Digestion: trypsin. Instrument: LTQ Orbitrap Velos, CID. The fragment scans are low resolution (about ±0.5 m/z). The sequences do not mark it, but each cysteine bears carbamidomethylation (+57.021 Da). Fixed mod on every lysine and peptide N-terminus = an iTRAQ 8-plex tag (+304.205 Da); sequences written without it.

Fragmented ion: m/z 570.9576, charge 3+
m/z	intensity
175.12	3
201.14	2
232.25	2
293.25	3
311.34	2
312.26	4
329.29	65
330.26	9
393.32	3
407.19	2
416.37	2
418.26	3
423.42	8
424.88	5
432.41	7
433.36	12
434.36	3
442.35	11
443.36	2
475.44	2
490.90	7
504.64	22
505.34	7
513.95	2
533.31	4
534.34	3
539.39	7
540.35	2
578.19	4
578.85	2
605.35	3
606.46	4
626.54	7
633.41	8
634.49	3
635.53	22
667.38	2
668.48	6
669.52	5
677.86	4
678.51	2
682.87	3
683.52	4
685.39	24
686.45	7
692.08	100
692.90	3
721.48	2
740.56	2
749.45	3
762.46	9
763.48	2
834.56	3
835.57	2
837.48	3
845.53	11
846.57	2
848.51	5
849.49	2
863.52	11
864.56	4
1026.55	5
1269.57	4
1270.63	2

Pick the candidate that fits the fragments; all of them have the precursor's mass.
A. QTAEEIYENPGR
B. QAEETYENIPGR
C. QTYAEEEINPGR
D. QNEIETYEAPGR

Option B.

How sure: high, 99%
Peak annotations: {"175.12": "y1", "232.25": "y2", "329.29": "y3", "442.35": "y4", "685.39": "y6", "848.51": "y7", "424.88": "y7^2+", "475.44": "y8^2+", "433.36": "b1", "633.41": "b3", "762.46": "b4", "863.52": "b5", "1026.55": "b6", "513.95": "b6^2+", "1269.57": "b8", "635.53": "b8^2+", "692.08": "b9^2+", "312.26": "y3-17", "539.39": "y5-17", "845.53": "b5-18", "423.42": "b5-18^2+", "682.87": "b9-18^2+", "605.35": "a3", "434.36": "b1 13C", "443.36": "y4 13C", "540.35": "y5-17 13C", "634.49": "b3 13C", "686.45": "y6 13C", "763.48": "b4 13C", "849.49": "y7 13C", "864.56": "b5 13C", "1270.63": "b8 13C"}